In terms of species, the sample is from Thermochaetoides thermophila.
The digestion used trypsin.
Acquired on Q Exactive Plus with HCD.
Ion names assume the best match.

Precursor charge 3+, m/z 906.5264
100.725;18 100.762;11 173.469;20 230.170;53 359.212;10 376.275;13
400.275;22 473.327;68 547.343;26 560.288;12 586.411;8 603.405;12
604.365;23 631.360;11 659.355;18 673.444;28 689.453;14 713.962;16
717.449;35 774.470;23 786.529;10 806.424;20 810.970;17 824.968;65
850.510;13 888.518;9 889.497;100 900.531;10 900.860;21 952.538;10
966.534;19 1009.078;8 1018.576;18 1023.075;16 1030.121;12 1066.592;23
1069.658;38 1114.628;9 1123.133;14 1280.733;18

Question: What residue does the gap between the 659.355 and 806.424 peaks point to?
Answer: With a residue mass of 147.068, phenylalanine (F) matches the gap of 147.069.

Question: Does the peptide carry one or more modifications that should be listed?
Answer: Yes, the peptide bears a TMT 6/10/11-plex tag on the N-terminus, a TMT 6/10/11-plex tag on K11 and a TMT 6/10/11-plex tag on K18.

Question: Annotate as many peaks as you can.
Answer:
  376.275 y1
  473.327 y2
  586.411 y3
  673.444 y4
  786.529 y5
  1069.658 y7
  713.962 y8++
  850.510 y11++
  1030.121 y14++
  359.212 b1
  560.288 b3
  659.355 b4
  806.424 b5
  1018.576 b7
  824.968 b11++
  966.534 b13++
  1023.075 b14++
  1066.592 b15++
  1123.133 b16++
  1114.628 b16-NH3++
  631.360 a4
  900.531 precursor-H2O+++
  900.860 precursor-NH3+++
  230.170 tag ion

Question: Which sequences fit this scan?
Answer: (tmt)-ESNVFVIGSEK(tmt)PWISLPK(tmt) [fairly confident]

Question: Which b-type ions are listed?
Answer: b1, b3, b4, b5, b7, b11, b13, b14, b15 and b16.